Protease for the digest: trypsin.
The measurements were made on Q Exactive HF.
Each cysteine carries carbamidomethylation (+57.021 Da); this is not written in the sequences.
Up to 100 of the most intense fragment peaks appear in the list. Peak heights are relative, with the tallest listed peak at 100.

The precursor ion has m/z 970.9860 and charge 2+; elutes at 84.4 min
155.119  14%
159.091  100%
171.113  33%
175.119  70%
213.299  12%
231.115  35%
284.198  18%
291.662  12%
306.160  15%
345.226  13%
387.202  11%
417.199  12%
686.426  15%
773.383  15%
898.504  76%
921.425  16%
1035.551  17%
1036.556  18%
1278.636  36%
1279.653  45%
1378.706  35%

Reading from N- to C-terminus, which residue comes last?
Residue: arginine (R).

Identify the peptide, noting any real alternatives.
1. VMWFVNEHPDLVEGIR	99%

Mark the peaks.
159.091: W immonium
171.113: int(GI)
175.119: y1
231.115: b2
345.226: y3
417.199: b3
686.426: y6
898.504: y8
1035.551: y9
1036.556: y9 M+1
1278.636: y11